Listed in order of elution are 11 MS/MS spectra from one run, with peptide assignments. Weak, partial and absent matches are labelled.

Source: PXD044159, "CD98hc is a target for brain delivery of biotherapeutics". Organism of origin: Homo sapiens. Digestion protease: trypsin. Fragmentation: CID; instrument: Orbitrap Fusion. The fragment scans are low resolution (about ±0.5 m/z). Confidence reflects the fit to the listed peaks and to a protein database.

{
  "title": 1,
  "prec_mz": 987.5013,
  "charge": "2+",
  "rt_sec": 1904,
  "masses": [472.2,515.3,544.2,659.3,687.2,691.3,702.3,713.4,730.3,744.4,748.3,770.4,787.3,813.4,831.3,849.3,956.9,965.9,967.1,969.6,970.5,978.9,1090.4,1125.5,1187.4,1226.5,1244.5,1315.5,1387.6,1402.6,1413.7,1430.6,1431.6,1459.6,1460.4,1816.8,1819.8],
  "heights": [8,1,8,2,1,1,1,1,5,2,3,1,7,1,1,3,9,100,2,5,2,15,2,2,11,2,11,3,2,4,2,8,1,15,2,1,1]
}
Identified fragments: 659.3 y7, 730.3 y8, 787.3 y9, 472.2 y10++, 544.2 y12++, 1187.4 b10, 1244.5 b11, 1315.5 b12, 1402.6 b13, 1459.6 b14, 1226.5 b11-H2O, 1460.4 b14 M+1
Matches:
* (tmt)-AGVM(ox)GP(ox)P(ox)GSRGASGP(ox)AGVR, speculative

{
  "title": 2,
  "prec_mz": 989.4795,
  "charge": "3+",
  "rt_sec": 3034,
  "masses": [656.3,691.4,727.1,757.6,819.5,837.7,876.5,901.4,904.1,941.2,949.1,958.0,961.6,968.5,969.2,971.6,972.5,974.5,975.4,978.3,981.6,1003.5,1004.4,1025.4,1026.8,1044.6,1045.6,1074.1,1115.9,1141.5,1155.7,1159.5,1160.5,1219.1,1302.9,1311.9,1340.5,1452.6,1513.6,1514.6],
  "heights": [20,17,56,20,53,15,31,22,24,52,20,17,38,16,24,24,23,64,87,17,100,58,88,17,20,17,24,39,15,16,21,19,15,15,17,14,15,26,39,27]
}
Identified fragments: 727.1 y16++, 691.4 b5, 819.5 b6, 876.5 b7, 1159.5 b10, 1513.6 b14, 757.6 b14++, 1155.7 b23++, 1311.9 b27++, 1141.5 b10-H2O, 1160.5 b10 M+1, 1514.6 b14 M+1
Matches:
* (tmt)-GFSGLQGP(ox)P(ox)GPP(ox)GSP(ox)GEQGPSGASGPAGP(ox)R, speculative
* (tmt)-GFSGLQGP(ox)P(ox)GPP(ox)GSP(ox)GEQGPSGASGP(ox)AGPR, speculative
Too few site-determining ions to place the modification firmly.

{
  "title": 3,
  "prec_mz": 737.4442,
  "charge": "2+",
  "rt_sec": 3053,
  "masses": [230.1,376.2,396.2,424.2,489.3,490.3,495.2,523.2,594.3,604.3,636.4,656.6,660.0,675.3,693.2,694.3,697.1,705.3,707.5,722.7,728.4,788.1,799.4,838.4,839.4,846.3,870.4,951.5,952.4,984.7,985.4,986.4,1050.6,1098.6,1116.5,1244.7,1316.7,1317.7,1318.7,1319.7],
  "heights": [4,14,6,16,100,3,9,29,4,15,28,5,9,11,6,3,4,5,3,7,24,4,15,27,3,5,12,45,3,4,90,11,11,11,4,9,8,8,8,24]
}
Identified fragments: 376.2 y1, 489.3 y2, 604.3 y3, 675.3 y4, 838.4 y5, 951.5 y6, 1050.6 y7, 594.3 y8++, 424.2 b2, 523.2 b3, 636.4 b4, 799.4 b5, 870.4 b6, 985.4 b7, 1098.6 b8, 396.2 a2, 495.2 a3, 728.4 p-H2O++, 490.3 y2 M+1, 839.4 y5 M+1, 952.4 y6 M+1, 986.4 b7 M+1
Matches:
* (tmt)-GHVLYADIK(tmt), firm
Calculated monoisotopic mass: 1472.8757 Da | Share of listed intensity explained: 80% | Organism: Homo sapiens

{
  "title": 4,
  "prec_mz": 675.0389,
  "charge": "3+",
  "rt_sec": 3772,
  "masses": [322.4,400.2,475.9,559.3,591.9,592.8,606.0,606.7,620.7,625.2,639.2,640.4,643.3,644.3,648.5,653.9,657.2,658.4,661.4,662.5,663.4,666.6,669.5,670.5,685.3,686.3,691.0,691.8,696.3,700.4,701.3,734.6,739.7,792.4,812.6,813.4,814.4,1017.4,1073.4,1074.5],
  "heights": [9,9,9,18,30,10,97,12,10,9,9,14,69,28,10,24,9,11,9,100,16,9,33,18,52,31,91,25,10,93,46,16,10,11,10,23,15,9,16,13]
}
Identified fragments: 643.3 y4, 322.4 y4++, 700.4 y5, 813.4 y6, 475.9 y7++, 812.6 y14++, 400.2 b2, 685.3 b5, 1073.4 b9, 606.0 b10++, 662.5 b11++, 691.0 b12++, 739.7 b13++, 644.3 y4 M+1, 701.3 y5 M+1, 814.4 y6 M+1, 1074.5 b9 M+1
Matches:
* (tmt)-GIP(ox)GDP(ox)AFGHLGPP(ox)GK(tmt), speculative

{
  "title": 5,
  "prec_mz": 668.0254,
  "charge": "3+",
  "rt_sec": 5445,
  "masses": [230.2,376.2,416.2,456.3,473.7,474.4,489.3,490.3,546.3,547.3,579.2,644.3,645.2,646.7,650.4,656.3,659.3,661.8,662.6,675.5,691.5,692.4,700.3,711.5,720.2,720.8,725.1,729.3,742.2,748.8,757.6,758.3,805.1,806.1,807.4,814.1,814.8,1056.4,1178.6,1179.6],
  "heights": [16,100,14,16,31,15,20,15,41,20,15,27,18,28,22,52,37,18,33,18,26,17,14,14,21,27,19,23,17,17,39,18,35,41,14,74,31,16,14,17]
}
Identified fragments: 376.2 y1, 489.3 y2, 546.3 y3, 675.5 y4, 473.7 y7++, 646.7 y10++, 1056.4 b9, 729.3 b13++, 757.6 b14++, 814.1 b15++, 711.5 y11-H2O++, 805.1 b15-H2O++, 748.8 b14-NH3++ or b14-H2O++, 547.3 y3 M+1
Matches:
* NLHVVFTMNPSSEGLK(tmt), good
Calculated monoisotopic mass: 2001.0556 Da | Share of listed intensity explained: 45% | Organism: Homo sapiens

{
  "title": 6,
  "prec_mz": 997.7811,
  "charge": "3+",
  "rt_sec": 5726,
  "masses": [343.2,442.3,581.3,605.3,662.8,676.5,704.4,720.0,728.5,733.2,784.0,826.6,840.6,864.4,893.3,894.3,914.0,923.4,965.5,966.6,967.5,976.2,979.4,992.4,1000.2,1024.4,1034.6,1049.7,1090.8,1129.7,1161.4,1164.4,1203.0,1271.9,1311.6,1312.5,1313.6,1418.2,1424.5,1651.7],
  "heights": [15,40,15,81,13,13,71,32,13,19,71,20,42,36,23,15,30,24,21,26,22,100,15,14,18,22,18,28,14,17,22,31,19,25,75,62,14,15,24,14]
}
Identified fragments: 733.2 y5, 893.3 y6, 992.4 y7, 1164.4 y9, 1311.6 y10, 1424.5 y11, 1034.6 y16++, 864.4 y20+++, 923.4 b6, 1024.4 b7, 1161.4 b8, 581.3 b8++, 662.8 b9++, 720.0 b10++, 784.0 b11++, 840.6 b12++, 914.0 b13++, 1000.2 b15++, 1049.7 b16++, 1129.7 b17++, 1203.0 b18++, 1271.9 b19++, 894.3 y6 M+1, 1312.5 y10 M+1
Matches:
* (tmt)-GLAYC(cam)ETHYNQLFGDVC(cam)FHC(cam)NR picked at isotope +1, firm
Calculated monoisotopic mass: 2989.3261 Da | Share of listed intensity explained: 58% | Organism: Homo sapiens

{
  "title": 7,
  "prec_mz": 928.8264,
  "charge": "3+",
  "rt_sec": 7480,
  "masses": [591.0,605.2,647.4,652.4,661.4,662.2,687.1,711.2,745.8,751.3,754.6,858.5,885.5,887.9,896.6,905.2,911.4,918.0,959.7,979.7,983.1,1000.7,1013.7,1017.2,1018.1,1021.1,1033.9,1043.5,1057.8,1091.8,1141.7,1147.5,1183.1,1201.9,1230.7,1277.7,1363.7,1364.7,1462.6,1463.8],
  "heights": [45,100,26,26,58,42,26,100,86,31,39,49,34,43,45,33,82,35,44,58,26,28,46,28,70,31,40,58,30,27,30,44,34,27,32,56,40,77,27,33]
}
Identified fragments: 751.3 y4, 979.7 y6, 1363.7 y10, 1462.6 y11, 1043.5 y16++, 605.2 b8++, 1147.5 b18++
Matches:
* (tmt)-FVHSEN(deam)QHLVSPEALDFLDK(tmt), speculative
* (tmt)-FVHSENQ(deam)HLVSPEALDFLDK(tmt), speculative
Too few site-determining ions to place the modification firmly.

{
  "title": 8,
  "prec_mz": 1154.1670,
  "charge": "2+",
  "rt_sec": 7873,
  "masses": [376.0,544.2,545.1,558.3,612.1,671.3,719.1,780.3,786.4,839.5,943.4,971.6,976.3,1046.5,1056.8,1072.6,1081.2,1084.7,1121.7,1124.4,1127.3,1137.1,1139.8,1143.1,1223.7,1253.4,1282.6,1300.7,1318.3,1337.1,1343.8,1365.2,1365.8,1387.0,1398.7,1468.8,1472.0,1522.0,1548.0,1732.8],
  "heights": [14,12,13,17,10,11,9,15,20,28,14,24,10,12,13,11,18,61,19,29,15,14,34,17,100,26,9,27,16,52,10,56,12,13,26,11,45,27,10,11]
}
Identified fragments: 839.5 y6, 1223.7 y10, 1522.0 y13, 558.3 b3, 671.3 b4, 786.4 b5, 971.6 b7, 1084.7 b8, 1282.6 b10, 1468.8 b12, 943.4 a7
Matches:
* (tmt)-TLNIN(deam)GQIPTGEGPPLVK(tmt), good
Calculated monoisotopic mass: 2306.3251 Da | Share of listed intensity explained: 36% | Organism: Homo sapiens

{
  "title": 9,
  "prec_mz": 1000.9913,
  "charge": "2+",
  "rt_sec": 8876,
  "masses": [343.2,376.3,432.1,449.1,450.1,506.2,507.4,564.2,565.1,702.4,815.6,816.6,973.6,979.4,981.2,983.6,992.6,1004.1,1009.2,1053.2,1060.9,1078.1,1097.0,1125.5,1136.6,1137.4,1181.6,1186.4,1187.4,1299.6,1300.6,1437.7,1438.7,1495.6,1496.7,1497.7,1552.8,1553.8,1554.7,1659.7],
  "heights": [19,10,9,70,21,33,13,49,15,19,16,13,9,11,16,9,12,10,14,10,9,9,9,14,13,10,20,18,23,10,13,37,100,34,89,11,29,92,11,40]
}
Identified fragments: 449.1 y3, 564.2 y4, 1186.4 y9, 1299.6 y10, 1495.6 y12, 343.2 b1, 506.2 b2, 702.4 b4, 815.6 b5, 973.6 b7, 1136.6 b8, 1437.7 b10, 1552.8 b11, 432.1 y3-NH3, 450.1 y3 M+1, 507.4 b2 M+1, 565.1 y4 M+1, 1137.4 b8 M+1
Matches:
* (tmt)-IYPVLGTYWDN(deam)C(cam)NR, firm
Calculated monoisotopic mass: 1999.9665 Da | Share of listed intensity explained: 44% | Organism: Homo sapiens

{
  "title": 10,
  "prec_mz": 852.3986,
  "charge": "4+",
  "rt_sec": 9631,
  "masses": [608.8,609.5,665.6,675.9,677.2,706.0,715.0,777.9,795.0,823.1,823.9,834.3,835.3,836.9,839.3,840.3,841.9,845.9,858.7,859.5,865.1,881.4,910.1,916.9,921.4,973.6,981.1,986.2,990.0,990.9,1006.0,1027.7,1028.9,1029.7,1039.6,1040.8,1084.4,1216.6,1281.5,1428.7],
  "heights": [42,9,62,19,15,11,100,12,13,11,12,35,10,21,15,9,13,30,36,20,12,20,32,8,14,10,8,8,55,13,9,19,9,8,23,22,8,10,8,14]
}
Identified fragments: 834.3 y8, 921.4 y9, 675.9 y13++, 845.9 y17++, 881.4 y18++, 910.1 y19++, 990.0 y20++, 1039.6 y21++, 973.6 b7, 1216.6 b9, 608.8 b9++, 665.6 b10++, 1428.7 b11, 715.0 b11++, 836.9 y17-H2O++, 835.3 y8 M+1
Matches:
* (tmt)-TLSLTDINELVC(cam)GAPGDAPC(cam)ATSPC(cam)GGAGC(cam)R, good
Calculated monoisotopic mass: 3405.5624 Da | Share of listed intensity explained: 62% | Organism: Homo sapiens

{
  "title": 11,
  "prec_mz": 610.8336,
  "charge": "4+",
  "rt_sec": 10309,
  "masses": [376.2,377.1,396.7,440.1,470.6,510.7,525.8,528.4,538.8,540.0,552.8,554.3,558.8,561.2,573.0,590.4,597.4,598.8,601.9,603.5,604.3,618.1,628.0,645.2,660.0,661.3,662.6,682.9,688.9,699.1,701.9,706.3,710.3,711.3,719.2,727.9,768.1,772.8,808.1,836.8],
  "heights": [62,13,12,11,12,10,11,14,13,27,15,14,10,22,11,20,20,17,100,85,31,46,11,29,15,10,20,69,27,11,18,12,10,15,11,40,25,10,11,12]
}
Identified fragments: 376.2 y1, 660.0 y10++, 768.1 y12++, 618.1 b9++, 661.3 b10++, 603.5 y3 or y9++, 710.3 y11++ or b11++
Matches:
* (tmt)-FNGEDIDTISPTLGFNIK(tmt) picked at isotope +1, fair
* (tmt)-FNGEDIDTISPTLGFN(deam)IK(tmt), speculative
A deamidated peptide is hard to tell from a heavier isotope of the unmodified one.
Organism: Homo sapiens